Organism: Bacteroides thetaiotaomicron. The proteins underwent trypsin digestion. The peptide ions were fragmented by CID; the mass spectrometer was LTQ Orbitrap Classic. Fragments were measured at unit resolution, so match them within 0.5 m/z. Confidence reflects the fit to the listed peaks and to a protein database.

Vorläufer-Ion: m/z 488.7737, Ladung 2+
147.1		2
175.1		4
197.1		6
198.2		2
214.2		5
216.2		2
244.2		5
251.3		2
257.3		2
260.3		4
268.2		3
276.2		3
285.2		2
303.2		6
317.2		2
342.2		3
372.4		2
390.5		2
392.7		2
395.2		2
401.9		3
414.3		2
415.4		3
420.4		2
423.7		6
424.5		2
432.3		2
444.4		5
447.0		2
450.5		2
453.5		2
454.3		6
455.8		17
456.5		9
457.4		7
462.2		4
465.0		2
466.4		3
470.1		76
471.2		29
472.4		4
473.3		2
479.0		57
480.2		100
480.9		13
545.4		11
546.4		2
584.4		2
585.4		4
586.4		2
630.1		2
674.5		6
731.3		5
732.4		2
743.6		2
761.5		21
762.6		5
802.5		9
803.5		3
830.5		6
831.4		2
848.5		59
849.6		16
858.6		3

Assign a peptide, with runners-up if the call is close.
KSSEGTLVR (prob. 99%)

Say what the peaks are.
* 175.1 = y1
* 545.4 = y5
* 674.5 = y6
* 761.5 = y7
* 848.5 = y8
* 216.2 = b2
* 303.2 = b3
* 432.3 = b4
* 802.5 = b8
* 743.6 = y7-H2O
* 830.5 = y8-H2O
* 285.2 = b3-H2O
* 414.3 = b4-H2O
* 480.2 = p-H2O²⁺
* 546.4 = y5 isotope
* 762.6 = y7 isotope
* 803.5 = b8 isotope
* 849.6 = y8 isotope

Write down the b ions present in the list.
b2, b3, b4 and b8.

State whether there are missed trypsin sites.
Missed cleavages: 1; C-terminal to K1.

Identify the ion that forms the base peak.
That's p-H2O²⁺ at m/z 480.2, in other words the whole peptide after loss of water.